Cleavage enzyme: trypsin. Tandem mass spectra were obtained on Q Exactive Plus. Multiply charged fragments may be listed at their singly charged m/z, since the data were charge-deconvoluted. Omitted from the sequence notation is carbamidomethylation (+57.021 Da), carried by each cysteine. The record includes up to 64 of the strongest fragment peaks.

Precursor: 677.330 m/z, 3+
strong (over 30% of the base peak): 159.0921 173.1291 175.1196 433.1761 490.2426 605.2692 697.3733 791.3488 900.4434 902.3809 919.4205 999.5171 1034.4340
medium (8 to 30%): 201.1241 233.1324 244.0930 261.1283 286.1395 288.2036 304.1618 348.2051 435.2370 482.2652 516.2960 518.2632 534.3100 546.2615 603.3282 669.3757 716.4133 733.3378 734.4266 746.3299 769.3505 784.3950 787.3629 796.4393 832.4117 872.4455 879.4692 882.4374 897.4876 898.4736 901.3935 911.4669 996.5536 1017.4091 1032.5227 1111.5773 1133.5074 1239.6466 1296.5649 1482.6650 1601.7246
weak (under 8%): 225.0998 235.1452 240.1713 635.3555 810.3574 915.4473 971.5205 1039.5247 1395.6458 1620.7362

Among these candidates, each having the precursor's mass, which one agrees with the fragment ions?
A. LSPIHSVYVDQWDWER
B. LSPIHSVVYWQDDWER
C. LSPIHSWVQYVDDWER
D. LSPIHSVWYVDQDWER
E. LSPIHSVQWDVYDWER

A (LSPIHSVYVDQWDWER).

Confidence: 0.99
Peak identities: Imm-W at 159.0921; a2 at 173.1291; y1 at 175.1196; b2 at 201.1241; internal HS at 225.0998; internal DQ at 244.0930; y2 at 304.1618; internal PIH at 348.2051; internal SPIH at 435.2370; y3 at 490.2426; y4 at 605.2692; b6 at 635.3555; internal PIHSVY at 697.3733; b7-H2O at 716.4133; b7 at 734.4266; y5 at 791.3488; y12^2+ at 810.3574; b8-H2O at 879.4692; b8 at 897.4876; y6-H2O at 901.3935; y6-NH3 at 902.3809; y14^2+ at 915.4473; y6 at 919.4205; b9 at 996.5536; y7-NH3 at 1017.4091; y7 at 1034.4340; b10 at 1111.5773; y8 at 1133.5074; b11 at 1239.6466; y9 at 1296.5649; y10 at 1395.6458; y11 at 1482.6650; y12-H2O at 1601.7246